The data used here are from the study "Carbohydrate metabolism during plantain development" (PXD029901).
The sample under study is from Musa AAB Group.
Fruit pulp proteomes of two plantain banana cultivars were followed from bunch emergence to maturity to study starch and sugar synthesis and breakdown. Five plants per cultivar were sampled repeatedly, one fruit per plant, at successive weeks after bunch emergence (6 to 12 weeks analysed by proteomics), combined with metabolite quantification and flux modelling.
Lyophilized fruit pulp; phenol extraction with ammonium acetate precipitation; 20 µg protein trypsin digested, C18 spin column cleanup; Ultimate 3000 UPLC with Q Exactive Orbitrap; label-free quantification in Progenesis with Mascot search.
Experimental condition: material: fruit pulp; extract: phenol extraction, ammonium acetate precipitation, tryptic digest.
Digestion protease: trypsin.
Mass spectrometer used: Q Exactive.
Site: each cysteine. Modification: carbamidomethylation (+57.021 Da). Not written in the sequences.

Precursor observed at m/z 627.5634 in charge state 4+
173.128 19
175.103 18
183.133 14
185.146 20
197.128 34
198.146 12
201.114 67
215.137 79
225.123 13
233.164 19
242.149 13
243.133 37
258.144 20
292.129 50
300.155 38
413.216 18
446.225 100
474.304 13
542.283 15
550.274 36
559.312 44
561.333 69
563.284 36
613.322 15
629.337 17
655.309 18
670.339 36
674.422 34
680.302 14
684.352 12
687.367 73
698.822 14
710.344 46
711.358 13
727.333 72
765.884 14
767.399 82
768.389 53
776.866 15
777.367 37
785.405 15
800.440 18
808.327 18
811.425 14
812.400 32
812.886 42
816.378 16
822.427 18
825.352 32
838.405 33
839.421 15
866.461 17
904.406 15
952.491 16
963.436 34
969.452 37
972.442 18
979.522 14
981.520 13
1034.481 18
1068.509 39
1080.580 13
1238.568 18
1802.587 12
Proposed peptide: VAEEIAATVAVGSAGFAFHEHHEK - firm, 99%
Monoisotopic mass: 2506.2241 Da
Mass error: +0.2 ppm
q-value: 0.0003
Source protein: (wild Malaysian banana) hypothetical protein (GSMUA_173680.1, A0A804JL42)
Protein positions: 71-94
Peak assignments:
173.128 19 none
175.103 18 none
183.133 14 none
185.146 20 none
197.128 34 none
198.146 12 none
201.114 67 none
215.137 79 none
225.123 13 none
233.164 19 none
242.149 13 none
243.133 37 none
258.144 20 y(2)-H2O
292.129 50 none
300.155 38 b(3)
413.216 18 y(3)
446.225 100 none
474.304 13 none
542.283 15 b(5)
550.274 36 y(4)
559.312 44 none
561.333 69 none
563.284 36 none
613.322 15 b(6)
629.337 17 none
655.309 18 y(11)++
670.339 36 none
674.422 34 none
680.302 14 none
684.352 12 b(7)
687.367 73 none
698.822 14 y(12)++
710.344 46 none
711.358 13 none
727.333 72 y(13)++
765.884 14 none
767.399 82 b(8)-H2O
768.389 53 none
776.866 15 y(14)++
777.367 37 none
785.405 15 b(8)
800.440 18 none
808.327 18 none
811.425 14 none
812.400 32 y(15)++
812.886 42 none
816.378 16 y(6)
822.427 18 none
825.352 32 none
838.405 33 none
839.421 15 none
866.461 17 b(9)-H2O
904.406 15 none
952.491 16 none
963.436 34 y(7)
969.452 37 none
972.442 18 none
979.522 14 none
981.520 13 none
1034.481 18 y(8)
1068.509 39 none
1080.580 13 none
1238.568 18 y(10)
1802.587 12 none